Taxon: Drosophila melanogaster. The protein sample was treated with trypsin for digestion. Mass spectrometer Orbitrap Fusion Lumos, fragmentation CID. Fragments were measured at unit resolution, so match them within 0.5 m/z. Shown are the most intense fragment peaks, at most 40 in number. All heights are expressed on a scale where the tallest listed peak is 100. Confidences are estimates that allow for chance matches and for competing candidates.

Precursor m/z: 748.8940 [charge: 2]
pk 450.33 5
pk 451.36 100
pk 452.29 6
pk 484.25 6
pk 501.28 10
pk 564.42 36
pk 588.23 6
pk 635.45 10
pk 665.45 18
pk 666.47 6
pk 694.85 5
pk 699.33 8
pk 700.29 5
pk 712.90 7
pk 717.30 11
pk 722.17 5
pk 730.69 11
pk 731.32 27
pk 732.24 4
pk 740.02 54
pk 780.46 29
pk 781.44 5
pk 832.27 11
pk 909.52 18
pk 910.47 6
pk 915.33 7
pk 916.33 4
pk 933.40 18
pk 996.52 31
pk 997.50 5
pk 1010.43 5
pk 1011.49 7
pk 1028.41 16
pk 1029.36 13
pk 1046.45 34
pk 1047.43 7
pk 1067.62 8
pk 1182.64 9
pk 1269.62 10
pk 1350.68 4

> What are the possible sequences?
NLSDASEDTLK(tmtpro)
Estimated confidence: 99%
Other contenders: nothing close

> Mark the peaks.
y_1	451.36
y_1 isotope	452.29
b_5-NH3	484.25
b_5	501.28
y_2	564.42
b_6	588.23
y_9^2+	635.45
y_3	665.45
y_3 isotope	666.47
b_7-H2O	699.33
b_7	717.30
parent-H2O^2+	740.02
y_4	780.46
y_4 isotope	781.44
b_8	832.27
y_5	909.52
y_5 isotope	910.47
b_9-H2O	915.33
b_9	933.40
y_6	996.52
y_6 isotope	997.50
b_10-H2O	1028.41
b_10-H2O isotope	1029.36
b_10	1046.45
b_10 isotope	1047.43
y_7	1067.62
y_8	1182.64
y_9	1269.62